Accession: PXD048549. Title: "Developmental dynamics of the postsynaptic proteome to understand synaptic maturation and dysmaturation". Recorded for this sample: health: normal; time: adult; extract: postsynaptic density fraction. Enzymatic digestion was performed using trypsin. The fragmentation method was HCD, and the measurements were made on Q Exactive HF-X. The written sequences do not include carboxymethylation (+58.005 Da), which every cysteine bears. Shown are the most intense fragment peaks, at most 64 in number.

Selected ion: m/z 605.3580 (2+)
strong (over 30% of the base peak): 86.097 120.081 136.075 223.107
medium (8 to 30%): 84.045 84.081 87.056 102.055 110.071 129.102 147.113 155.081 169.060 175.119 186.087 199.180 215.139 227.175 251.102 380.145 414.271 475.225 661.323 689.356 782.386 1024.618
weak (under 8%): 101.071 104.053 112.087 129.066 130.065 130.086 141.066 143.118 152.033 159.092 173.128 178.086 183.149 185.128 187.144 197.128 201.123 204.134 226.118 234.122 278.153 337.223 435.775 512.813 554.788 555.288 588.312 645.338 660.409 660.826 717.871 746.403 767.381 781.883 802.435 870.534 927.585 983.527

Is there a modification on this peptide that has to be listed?
No modifications to list.

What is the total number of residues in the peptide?
It has 12 residues.

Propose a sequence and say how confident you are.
{"GQPGPIGVLLMK": "99%"}

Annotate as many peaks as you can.
84.045 -> imm(Q-NH3), 84.081 -> imm(K-NH3), 86.097 -> imm(L/I), 101.071 -> imm(Q), 104.053 -> imm(M), 129.102 -> y1-H2O, 130.086 -> y1-NH3, 147.113 -> y1, 169.060 -> b2-NH3, 186.087 -> b2, 278.153 -> y2, 435.775 -> y8++, 512.813 -> y10++, 660.409 -> y6, 689.356 -> b8-NH3, 802.435 -> b9-NH3, 1024.618 -> y10

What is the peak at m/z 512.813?
You are looking at y10++ at m/z 512.813, which corresponds to the last 10 residues (PGPIGVLLMK), charge 2+.

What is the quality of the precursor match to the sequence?
Referenced to the computed m/z of 605.3548, the error is +5.2 ppm.